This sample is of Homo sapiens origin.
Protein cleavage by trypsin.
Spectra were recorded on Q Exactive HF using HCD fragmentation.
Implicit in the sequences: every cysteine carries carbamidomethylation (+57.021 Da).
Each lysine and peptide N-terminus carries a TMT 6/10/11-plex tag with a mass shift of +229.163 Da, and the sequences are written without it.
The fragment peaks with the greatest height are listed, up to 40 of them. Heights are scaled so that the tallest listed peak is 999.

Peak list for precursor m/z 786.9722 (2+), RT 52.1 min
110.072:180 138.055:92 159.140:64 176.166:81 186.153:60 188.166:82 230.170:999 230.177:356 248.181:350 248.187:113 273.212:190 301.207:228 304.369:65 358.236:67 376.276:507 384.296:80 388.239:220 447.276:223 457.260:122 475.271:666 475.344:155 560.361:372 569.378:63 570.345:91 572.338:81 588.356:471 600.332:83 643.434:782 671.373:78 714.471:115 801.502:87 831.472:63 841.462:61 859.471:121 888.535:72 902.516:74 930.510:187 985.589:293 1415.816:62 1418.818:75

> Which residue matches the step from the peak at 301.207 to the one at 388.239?
That is a gap of 87.032, so it matches serine (S) (residue mass 87.032).

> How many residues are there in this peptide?
It contains 12 residues.

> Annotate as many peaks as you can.
y(1) +K	376.276
y(2) +V	475.344
y(4) +PA	643.434
y(5) +A	714.471
y(6) +S	801.502
y(7) +S	888.535
y(8) +P	985.589
b(1) +A	301.207
b(2) +S	388.239
b(3) +S	475.271
b(4) +L	588.356
b(7) +PSS	859.471
b(8) +A	930.510
b(3)-H2O	457.260
b(4)-H2O	570.345
b(7)-H2O	841.462
a(1)	273.212
a(3)	447.276
a(4)	560.361
a(7)	831.472
a(8)	902.516
cleaved tag	230.170

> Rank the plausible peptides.
* ASSLPSSAPAVK (0.99)

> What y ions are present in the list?
y1, y2, y4, y5, y6, y7 and y8.